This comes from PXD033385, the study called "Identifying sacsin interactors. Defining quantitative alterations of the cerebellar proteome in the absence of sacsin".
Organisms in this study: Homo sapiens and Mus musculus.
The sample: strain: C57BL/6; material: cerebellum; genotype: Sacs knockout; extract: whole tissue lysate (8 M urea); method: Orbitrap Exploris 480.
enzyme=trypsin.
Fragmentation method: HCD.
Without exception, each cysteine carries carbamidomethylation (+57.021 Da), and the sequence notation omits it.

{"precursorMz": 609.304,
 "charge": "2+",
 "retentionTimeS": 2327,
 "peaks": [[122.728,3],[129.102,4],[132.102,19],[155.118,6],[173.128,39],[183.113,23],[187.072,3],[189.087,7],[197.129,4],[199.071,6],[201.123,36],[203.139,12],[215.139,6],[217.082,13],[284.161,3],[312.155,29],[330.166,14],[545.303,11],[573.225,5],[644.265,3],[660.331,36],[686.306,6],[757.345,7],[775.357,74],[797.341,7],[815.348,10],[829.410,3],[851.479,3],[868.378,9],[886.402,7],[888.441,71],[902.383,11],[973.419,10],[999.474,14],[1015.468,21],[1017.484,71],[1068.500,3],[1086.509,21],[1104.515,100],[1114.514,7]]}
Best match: LSELDDRADAL (99%)
PTMs: none
Calculated monoisotopic mass: 1216.5935 Da
Intensity explained: 86%
Backbone bonds with an ion: 9 of 10
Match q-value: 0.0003
Fragment matches: 132.102 y1, 173.128 a2, 183.113 b2-H2O, 187.072 internal AD, 189.087 internal SE-CO, 199.071 internal SE-H2O, 201.123 b2, 203.139 y2, 217.082 internal SE, 312.155 b3-H2O, 330.166 b3, 545.303 y5, 660.331 y6, 757.345 y7-H2O, 775.357 y7, 829.410 b7, 888.441 y8, 999.474 y9-H2O, 1015.468 b9, 1017.484 y9, 1068.500 b10-H2O, 1086.509 b10, 1104.515 y10